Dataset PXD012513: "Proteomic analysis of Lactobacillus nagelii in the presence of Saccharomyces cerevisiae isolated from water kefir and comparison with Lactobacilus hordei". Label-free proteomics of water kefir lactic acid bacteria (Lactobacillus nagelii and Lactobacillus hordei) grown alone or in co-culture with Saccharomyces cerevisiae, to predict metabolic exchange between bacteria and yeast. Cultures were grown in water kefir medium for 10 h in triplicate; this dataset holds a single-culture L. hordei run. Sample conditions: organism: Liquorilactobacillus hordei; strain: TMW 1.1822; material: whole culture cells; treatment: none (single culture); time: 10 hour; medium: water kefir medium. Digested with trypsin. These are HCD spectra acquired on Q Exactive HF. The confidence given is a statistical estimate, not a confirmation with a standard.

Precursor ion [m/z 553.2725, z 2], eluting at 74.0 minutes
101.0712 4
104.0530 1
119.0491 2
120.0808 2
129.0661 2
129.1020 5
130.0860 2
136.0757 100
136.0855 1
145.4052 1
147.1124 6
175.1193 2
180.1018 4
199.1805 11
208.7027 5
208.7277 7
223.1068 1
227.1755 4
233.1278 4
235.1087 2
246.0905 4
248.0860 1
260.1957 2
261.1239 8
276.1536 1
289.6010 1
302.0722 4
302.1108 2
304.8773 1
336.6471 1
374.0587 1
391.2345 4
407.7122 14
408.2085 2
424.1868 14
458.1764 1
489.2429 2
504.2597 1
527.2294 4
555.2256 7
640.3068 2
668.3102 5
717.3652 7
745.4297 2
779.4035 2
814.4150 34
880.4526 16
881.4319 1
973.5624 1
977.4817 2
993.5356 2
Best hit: GAYPYYMLK 99%
Modified residues: none
Molecular formula: C54H76N10O13S
Calculated monoisotopic mass: 1104.5314 Da
Precursor mass error: -0.9 ppm
Backbone bonds with an ion: 6 of 8
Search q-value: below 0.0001
Precursor neutral mass: 1104.530 Da
Fragment annotation: 101.0712 is a2 | 104.0530 is imm. M | 129.0661 is b2 | 129.1020 is y1-H2O | 130.0860 is y1-NH3 | 136.0757 is imm. Y | 147.1124 is y1 | 233.1278 is internal-YP-CO | 235.1087 is internal-AY | 260.1957 is y2 | 261.1239 is internal-YP | 391.2345 is y3 | 407.7122 is y6++ | 424.1868 is internal-YPY | 458.1764 is internal-YYM | 489.2429 is y7++ | 555.2256 is internal-PYYM | 668.3102 is internal-PYYML | 717.3652 is y5 | 814.4150 is y6 | 977.4817 is y7